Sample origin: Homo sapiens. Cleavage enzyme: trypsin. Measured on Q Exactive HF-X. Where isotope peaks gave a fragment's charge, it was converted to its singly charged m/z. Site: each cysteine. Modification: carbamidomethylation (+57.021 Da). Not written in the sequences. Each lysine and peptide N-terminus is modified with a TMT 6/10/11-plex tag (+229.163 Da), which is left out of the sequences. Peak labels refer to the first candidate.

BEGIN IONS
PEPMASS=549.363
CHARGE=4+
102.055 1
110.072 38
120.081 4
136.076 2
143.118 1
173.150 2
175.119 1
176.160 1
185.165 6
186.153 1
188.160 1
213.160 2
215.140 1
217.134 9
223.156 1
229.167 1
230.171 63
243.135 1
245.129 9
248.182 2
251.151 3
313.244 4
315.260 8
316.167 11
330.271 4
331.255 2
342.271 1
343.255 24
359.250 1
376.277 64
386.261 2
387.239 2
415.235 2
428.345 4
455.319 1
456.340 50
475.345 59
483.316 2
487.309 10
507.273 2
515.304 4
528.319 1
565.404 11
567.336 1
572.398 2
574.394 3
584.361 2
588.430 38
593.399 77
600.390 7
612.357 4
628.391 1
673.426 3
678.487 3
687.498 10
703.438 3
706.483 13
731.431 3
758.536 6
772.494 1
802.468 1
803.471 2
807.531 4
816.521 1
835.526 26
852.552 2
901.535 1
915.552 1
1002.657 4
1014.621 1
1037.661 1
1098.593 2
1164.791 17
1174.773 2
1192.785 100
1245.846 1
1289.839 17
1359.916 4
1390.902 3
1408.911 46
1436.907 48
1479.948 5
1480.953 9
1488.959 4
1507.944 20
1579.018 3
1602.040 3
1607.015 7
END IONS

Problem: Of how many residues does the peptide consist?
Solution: It contains 13 residues.

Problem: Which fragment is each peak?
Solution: 102.055 [Imm-E], 110.072 [Imm-H], 120.081 [Imm-F], 185.165 [int VL-CO], 213.160 [int VL], 215.140 [int LE-CO], 217.134 [int PF-CO], 223.156 [int IH-CO], 230.171 [tag ion], 243.135 [int LE], 245.129 [int PF], 251.151 [int IH], 315.260 [a1], 316.167 [int PFA], 343.255 [b1], 359.250 [y1-NH3], 376.277 [y1], 415.235 [int PFAV], 428.345 [a2], 455.319 [int KP], 456.340 [b2], 475.345 [y2], 487.309 [int EK], 528.319 [int PFAVL], 565.404 [a3], 584.361 [int EKP], 588.430 [y3], 593.399 [b3], 600.390 [int LEK], 673.426 [int KPFA], 678.487 [a4], 687.498 [y4], 706.483 [b4], 731.431 [int EKPF], 758.536 [y5], 807.531 [a5], 835.526 [b5], 1002.657 [y7], 1164.791 [a6], 1174.773 [b6-H2O], 1192.785 [b6], 1289.839 [b7], 1359.916 [y8], 1408.911 [a8], 1436.907 [b8], 1479.948 [a9], 1488.959 [y9], 1507.944 [b9], 1579.018 [a10], 1602.040 [y10], 1607.015 [b10]

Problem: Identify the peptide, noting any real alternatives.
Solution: IIHLEKPFAVLVK
Match probability: 0.99

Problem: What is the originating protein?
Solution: Chromosome transmission fidelity protein 8 homolog (CHTF8, P0CG13), residues 63 to 75.

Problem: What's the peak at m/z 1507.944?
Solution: Peak at m/z 1507.944, assigned b9: the first 9 residues (IIHLEKPFA), charge 1+.

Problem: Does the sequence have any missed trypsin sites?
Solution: The peptide contains none.